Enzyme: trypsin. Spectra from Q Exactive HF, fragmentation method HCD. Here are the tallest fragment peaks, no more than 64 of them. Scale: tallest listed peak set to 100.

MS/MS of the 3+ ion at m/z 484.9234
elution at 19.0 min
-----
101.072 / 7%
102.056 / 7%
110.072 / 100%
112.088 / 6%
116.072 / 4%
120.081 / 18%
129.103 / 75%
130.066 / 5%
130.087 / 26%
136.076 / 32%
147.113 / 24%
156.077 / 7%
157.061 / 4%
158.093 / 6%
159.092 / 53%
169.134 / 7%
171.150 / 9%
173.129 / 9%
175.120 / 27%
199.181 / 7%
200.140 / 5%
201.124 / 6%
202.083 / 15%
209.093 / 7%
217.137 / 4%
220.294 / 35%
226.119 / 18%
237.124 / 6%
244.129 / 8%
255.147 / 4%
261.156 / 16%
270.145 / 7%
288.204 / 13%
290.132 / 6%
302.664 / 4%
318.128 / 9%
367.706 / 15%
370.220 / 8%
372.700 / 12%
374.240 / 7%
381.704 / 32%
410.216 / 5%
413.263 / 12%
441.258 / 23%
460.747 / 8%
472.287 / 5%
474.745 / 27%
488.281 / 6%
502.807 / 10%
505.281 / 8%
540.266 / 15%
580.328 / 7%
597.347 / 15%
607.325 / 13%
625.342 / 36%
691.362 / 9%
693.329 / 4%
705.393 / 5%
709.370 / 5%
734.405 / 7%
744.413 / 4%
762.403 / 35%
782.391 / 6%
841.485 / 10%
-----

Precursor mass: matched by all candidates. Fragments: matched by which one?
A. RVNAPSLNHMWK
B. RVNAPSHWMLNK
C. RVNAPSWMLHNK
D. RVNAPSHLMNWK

B

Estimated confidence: very strong, 99%
Annotation:
y1+: 147.11
y2+: 261.16
y3+: 374.24
y4+: 505.28
y5+: 691.36
b3+: 370.22
b4+: 441.26
b6+: 625.34
b7+: 762.40
b7++: 381.70
b8++: 474.75
b9++: 540.27
y1-H2O+: 129.10
y1-NH3+: 130.09
y2-NH3+: 244.13
b7-H2O++: 372.70
a4+: 413.26
a6+: 597.35
a7+: 734.41
internal WM-CO: 290.13
internal WM: 318.13
imm(H): 110.07
imm(R-NH3): 112.09
imm(W): 159.09